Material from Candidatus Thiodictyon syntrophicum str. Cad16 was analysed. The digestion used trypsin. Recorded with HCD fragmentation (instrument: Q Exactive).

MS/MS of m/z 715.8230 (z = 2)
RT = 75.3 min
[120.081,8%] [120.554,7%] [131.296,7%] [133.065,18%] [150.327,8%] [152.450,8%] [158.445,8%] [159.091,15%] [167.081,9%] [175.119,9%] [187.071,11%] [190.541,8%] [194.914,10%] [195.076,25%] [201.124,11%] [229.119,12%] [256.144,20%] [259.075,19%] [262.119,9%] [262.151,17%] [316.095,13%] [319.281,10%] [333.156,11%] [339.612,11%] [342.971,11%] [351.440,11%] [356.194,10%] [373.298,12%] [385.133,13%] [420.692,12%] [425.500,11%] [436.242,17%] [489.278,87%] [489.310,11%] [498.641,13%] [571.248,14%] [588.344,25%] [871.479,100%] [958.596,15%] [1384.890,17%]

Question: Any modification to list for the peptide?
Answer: Yes, namely cyclisation to pyroglutamate on the N-terminus and oxidation on M2.

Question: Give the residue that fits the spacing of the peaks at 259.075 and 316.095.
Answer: The separation is 57.020, consistent with glycine (G) at residue mass 57.021.

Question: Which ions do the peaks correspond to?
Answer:
- 175.119: y1
- 262.151: y2
- 489.278: y4
- 588.344: y5
- 871.479: y7
- 436.242: y7²⁺
- 259.075: b2
- 316.095: b3
- 195.076: b2-CH4SO
- 187.071: internal GE
- 201.124: internal IS
- 159.091: W immonium

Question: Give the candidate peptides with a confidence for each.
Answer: [-17.0265]-QM[+15.9949]GEDPWVNISR
ID confidence: near certain

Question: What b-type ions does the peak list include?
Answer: b2 and b3.